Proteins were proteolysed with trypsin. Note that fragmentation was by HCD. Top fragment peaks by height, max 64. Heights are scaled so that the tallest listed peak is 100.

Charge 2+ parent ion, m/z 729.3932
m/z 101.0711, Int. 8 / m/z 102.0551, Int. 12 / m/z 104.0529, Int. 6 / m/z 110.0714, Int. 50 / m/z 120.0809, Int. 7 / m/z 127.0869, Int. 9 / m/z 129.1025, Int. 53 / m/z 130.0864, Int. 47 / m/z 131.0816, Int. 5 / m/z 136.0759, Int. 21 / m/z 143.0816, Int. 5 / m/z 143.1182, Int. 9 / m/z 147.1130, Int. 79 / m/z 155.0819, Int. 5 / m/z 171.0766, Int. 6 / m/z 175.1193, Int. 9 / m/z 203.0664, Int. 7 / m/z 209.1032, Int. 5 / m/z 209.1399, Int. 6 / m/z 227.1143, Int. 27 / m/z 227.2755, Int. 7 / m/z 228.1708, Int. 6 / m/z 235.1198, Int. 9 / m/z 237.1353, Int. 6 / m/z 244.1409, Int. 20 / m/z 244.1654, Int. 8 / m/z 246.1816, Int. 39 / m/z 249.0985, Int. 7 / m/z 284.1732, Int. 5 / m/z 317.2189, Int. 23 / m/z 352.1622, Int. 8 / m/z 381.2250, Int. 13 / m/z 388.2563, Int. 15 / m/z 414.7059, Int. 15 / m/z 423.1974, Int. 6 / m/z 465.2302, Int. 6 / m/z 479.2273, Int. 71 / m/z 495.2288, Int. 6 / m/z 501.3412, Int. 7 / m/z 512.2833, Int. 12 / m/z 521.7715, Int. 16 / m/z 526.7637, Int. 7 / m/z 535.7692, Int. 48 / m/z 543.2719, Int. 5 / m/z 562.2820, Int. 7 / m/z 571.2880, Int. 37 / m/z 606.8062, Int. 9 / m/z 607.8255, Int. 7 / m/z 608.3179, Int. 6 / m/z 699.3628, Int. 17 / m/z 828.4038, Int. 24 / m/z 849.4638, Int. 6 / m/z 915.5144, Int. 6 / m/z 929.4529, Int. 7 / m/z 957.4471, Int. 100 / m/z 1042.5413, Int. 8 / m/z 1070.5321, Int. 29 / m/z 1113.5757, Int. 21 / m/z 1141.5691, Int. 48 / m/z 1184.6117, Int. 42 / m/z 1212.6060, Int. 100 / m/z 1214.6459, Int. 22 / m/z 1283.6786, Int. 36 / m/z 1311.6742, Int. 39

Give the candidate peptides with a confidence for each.
SRPAMGVEELAAVK
Assignment confidence: near certain, 99%

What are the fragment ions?
imm(E) (102.06) | imm(M) (104.05) | y_1-H2O (129.10) | y_1-NH3 (130.09) | internal-AA (143.08) | y_1 (147.11) | b_2-NH3 (227.11) | y_2-H2O (228.17) | b_2 (244.14) | y_2 (246.18) | y_3 (317.22) | y_4 (388.26) | b_8++ (414.71) | b_9++ (479.23) | y_5 (501.34) | b_10-H2O++ (526.76) | b_10++ (535.77) | b_5 (543.27) | b_11-H2O++ (562.28) | b_11++ (571.29) | b_12++ (606.81) | y_12++ (607.83) | b_7 (699.36) | b_8 (828.40) | y_9 (915.51) | a_9 (929.45) | b_9 (957.45) | a_10 (1042.54) | b_10 (1070.53) | a_11 (1113.58) | b_11 (1141.57) | a_12 (1184.61) | b_12 (1212.61) | y_12 (1214.65) | a_13 (1283.68) | b_13 (1311.67)

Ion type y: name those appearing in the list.
y1, y2, y3, y4, y5, y9 and y12.

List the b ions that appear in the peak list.
b2, b5, b7, b8, b9, b10, b11, b12 and b13.